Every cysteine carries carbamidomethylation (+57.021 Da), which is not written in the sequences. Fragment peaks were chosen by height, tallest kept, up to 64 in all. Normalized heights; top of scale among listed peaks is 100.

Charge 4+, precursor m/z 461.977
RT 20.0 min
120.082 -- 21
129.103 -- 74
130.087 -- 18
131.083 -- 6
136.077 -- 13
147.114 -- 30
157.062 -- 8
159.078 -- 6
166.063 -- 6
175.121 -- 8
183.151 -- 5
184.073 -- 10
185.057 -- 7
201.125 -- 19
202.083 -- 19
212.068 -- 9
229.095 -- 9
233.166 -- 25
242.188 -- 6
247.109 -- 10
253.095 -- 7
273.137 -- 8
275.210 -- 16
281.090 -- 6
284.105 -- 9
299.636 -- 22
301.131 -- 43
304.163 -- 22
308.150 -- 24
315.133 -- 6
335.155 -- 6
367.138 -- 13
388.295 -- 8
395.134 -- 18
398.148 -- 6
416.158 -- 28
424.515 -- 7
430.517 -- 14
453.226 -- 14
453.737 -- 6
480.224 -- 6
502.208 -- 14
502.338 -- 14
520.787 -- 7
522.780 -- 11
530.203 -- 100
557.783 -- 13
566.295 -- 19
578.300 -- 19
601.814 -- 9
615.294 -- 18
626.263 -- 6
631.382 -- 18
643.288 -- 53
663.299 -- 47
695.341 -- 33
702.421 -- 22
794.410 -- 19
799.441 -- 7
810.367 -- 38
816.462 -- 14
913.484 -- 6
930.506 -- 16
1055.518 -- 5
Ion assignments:
mz,ion
147.114,y1
275.210,y2
388.295,y3
502.338,y4
631.382,y5
702.421,y6
816.462,y7
930.506,y8
522.780,y9++
566.295,y10++
601.814,y11++
301.131,b2
416.158,b3
530.203,b4
643.288,b5
129.103,y1-H2O
130.087,y1-NH3
799.441,y7-NH3
913.484,y8-NH3
557.783,y10-NH3++
398.148,b3-H2O
626.263,b5-NH3
273.137,a2
502.208,a4
615.294,a5
131.083,int AS-CO
159.078,int AS
184.073,int SN-H2O
202.083,int SN
229.095,int NN
242.188,int LK
253.095,int HD
315.133,int NAE
367.138,int HDN
480.224,int HDNI
136.077,immonium Y
Likeliest peptide: YHDNIASNNNAENLKK
Assignment confidence: very high
Elemental formula: C77H121N25O28 | Theoretical neutral mass: 1843.8813 Da | Bonds covered: 14 of 15 | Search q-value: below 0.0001 | Precursor neutral mass: 1843.879 Da | Residues the ladder does not order: Y1-H2

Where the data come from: Peptides were produced with trypsin as the protease. The instrument in this experiment was Orbitrap Exploris 480; ions were fragmented by HCD.